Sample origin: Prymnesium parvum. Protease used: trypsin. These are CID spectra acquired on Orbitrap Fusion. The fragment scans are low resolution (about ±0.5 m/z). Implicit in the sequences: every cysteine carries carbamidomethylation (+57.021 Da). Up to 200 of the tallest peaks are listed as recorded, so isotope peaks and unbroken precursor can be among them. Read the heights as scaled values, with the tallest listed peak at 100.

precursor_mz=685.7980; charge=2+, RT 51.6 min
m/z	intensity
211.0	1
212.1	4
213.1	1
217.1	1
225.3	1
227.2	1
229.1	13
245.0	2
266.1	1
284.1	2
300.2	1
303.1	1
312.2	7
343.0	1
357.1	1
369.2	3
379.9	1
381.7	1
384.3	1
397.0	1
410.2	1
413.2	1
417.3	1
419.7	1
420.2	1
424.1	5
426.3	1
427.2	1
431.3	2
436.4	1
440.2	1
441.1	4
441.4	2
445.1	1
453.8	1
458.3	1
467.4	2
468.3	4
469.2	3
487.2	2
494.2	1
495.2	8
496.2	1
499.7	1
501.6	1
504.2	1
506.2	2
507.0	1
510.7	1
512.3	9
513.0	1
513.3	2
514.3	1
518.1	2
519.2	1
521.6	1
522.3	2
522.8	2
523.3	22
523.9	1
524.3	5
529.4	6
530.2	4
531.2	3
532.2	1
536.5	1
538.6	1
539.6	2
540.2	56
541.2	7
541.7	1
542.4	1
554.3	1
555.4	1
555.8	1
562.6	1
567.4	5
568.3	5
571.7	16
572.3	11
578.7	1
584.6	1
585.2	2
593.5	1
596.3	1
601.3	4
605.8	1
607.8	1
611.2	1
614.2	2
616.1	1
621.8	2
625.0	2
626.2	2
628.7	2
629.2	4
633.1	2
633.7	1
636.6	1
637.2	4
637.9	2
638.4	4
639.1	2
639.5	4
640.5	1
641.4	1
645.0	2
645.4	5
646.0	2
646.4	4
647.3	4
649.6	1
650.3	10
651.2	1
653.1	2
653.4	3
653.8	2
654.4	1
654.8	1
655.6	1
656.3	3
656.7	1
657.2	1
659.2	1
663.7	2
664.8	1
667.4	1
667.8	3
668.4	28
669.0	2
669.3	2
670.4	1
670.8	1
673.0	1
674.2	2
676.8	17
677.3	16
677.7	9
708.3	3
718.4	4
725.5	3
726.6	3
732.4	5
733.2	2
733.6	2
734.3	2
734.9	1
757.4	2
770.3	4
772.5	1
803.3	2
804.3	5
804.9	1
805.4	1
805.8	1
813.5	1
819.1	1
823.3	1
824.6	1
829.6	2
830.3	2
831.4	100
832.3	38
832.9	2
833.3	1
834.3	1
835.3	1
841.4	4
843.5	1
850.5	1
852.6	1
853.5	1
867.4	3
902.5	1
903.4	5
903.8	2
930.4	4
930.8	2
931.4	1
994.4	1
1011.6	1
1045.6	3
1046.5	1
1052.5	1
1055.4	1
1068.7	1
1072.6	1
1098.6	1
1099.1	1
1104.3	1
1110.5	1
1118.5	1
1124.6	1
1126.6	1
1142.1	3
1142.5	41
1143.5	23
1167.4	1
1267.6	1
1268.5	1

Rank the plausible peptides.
{"NNPDVPSETNFH": "99%"}

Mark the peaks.
212.1 (b2-NH3); 229.1 (b2); 424.1 (b4-NH3); 441.1 (b4); 512.3 (a5); 518.1 (y4); 523.3 (b5-NH3 or y9 2+); 540.2 (b5); 541.2 (b5 isotope); 571.7 (y10 2+); 637.2 (b6); 647.3 (y5); 676.8 (precursor-H2O 2+); 734.3 (y6); 831.4 (y7); 832.3 (y7 isotope); 930.4 (y8); 1142.5 (y10); 1143.5 (y10 isotope)

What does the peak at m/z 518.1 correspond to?
Peak at m/z 518.1, assigned y4: the last 4 residues (TNFH), charge 1+.

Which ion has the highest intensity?
m/z 831.4 is labelled y7, which refers to the last 7 residues (PSETNFH), charge 1+.